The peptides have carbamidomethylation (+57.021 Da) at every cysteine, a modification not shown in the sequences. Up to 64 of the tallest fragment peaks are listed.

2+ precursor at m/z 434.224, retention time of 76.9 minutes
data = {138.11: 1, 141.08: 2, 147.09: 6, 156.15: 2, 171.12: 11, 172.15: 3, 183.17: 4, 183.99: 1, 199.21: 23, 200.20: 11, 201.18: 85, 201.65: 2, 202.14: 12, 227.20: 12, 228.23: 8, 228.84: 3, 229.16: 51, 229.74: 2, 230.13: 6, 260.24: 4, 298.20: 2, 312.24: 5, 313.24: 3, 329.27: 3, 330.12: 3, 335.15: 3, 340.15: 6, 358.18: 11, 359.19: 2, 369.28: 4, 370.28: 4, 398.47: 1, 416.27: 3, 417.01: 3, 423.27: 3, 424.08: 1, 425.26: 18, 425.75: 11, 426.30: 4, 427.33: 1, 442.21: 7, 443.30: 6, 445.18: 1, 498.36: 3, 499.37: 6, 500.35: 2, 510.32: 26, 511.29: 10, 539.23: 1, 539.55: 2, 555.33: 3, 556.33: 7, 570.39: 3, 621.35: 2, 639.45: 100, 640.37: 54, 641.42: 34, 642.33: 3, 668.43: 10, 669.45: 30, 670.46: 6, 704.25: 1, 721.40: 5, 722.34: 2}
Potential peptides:
* DLESYLK (98%)
Modifications: none
Formula: C39H62N8O14
Calculated mass: 866.4385 Da
Share of listed intensity explained: 58%
Bonds covered: 5 of 6
From protein: Eukaryotic translation initiation factor 4 gamma 2 (AB1Y20_001368, A0AB34K842)
Taxon: Prymnesium parvum
Measured neutral mass: 866.433 Da
Order not fixed by the main ion series: D1-L2
Annotation: 147.09: y1, 201.18: a2, 229.16: b2, 260.24: y2, 340.15: b3-H2O, 358.18: b3, 359.19: b3 13C, 423.27: y3, 425.26: precursor-H2O^2, 445.18: b4, 510.32: y4, 511.29: y4 13C, 621.35: y5-H2O, 639.45: y5, 640.37: y5 13C, 721.40: b6, 722.34: b6 13C

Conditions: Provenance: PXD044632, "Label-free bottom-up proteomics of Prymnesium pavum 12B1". Species sampled: Prymnesium parvum. Recorded for this sample: strain: 12B1; material: lyophilized cell pellet; extract: tryptic peptides (urea/SDS lysate). Digestion protease: trypsin. Fragmentation by CID; spectra measured on Orbitrap Fusion. Fragment tolerance: 0.5 m/z.